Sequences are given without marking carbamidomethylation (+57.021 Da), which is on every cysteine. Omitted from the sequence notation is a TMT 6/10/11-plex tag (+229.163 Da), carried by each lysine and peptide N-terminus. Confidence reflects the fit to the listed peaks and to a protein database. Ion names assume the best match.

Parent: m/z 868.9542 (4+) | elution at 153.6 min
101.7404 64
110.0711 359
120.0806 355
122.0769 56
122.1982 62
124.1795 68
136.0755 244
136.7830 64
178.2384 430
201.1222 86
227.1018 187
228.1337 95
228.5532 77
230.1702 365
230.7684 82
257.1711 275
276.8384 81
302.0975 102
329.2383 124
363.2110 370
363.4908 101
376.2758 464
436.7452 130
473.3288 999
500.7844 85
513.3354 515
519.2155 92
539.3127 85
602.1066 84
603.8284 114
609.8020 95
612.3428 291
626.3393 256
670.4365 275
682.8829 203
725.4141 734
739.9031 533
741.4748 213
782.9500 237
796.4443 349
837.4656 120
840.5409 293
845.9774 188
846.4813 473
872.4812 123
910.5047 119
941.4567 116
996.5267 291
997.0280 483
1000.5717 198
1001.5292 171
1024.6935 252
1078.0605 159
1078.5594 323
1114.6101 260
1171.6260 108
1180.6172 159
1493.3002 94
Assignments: [(110.07, "imm H"), (120.08, "imm F"), (136.08, "imm Y"), (228.13, "int LN"), (230.17, "cleaved tag"), (257.17, "y2(2+)"), (302.10, "int EGD"), (329.24, "b1"), (363.21, "y4(2+)"), (376.28, "y1"), (436.75, "y5(2+)"), (513.34, "y2"), (626.34, "b9(2+)"), (670.44, "b4"), (682.88, "b10(2+)"), (725.41, "y4"), (739.90, "b11(2+)"), (741.47, "b5"), (796.44, "b12(2+)"), (837.47, "b13-NH3(2+)"), (840.54, "b6"), (845.98, "b13(2+)"), (872.48, "y5"), (910.50, "b14(2+)"), (941.46, "y14(2+)"), (996.53, "b16(2+)"), (997.03, "b16(2+) M+1"), (1000.57, "b7"), (1001.53, "y6"), (1078.06, "b17(2+)"), (1078.56, "b17(2+) M+1"), (1114.61, "b8"), (1171.63, "y8")]
Candidate sequences:
* VLLDAVCNHLNLVEGDYFGLEFPDHK, confident
Modified residues: only the fixed ones; Error: -0.7 ppm; Matched intensity: 67%; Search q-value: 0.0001; Protein: FERM, ARHGEF and pleckstrin domain-containing protein 1 (FARP1, A0ABI7YJ78); Protein's organism: Felis catus

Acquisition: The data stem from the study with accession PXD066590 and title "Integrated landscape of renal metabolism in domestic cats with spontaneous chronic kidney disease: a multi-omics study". The analysed material came from Felis catus. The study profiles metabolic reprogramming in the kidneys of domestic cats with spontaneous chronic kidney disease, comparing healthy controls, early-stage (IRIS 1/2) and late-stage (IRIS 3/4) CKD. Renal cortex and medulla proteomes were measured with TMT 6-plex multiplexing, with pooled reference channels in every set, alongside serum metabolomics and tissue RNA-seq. The proteins were cleaved with trypsin. Instrument of acquisition: Orbitrap Fusion Lumos.